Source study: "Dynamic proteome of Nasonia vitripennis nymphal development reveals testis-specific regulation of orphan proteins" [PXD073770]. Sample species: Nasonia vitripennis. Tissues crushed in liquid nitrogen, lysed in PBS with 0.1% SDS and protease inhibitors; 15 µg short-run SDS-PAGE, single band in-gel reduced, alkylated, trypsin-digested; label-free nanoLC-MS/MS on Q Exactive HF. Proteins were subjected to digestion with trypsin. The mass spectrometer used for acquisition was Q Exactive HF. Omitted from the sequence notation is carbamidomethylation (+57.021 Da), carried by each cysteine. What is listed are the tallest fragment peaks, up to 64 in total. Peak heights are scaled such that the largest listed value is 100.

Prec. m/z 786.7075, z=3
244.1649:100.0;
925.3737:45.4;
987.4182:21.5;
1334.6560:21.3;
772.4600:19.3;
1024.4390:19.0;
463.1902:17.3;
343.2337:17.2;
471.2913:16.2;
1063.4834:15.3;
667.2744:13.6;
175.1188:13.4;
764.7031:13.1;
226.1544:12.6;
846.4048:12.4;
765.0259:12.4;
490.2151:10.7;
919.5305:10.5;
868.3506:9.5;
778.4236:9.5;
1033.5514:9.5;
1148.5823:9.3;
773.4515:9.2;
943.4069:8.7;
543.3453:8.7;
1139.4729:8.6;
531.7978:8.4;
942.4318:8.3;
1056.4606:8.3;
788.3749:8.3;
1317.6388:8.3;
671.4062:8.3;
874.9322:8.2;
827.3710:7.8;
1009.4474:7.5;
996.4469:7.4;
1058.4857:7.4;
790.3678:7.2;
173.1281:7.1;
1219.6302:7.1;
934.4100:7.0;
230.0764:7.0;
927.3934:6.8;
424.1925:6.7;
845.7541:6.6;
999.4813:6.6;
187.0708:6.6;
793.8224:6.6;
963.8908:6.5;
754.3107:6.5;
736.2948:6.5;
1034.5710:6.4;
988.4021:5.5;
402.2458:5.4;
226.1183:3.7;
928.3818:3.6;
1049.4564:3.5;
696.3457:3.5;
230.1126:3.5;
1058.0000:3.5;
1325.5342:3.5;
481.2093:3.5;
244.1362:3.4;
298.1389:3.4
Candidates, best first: {"NAHTGGESNGVDADNFTQSLVPK": "secure, 99%"}
Modified residues: none
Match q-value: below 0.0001
Residues whose order the peaks leave open: N1-T4, G6-E7, S19-L20, P22-K23
Fragment annotation: 244.16 = y2; 925.37 = b10; 1334.66 = y12; 772.46 = y7; 1024.44 = b11; 463.19 = b10^2; 343.23 = y3; 667.27 = b7; 226.15 = y2-H2O; 846.40 = y16^2; 919.53 = y8; 868.35 = b9; 1033.55 = y9; 1148.58 = y10; 543.35 = y5; 1139.47 = b12; 1317.64 = y12-NH3; 671.41 = y6; 996.45 = a11; 1219.63 = y11; 230.08 = int DN; 424.19 = b4; 187.07 = int GE; 793.82 = b16^2; 754.31 = b8; 736.29 = b8-H2O; 1049.46 = b21-NH3^2; 230.11 = int TQ; 1325.53 = b14; 481.21 = b5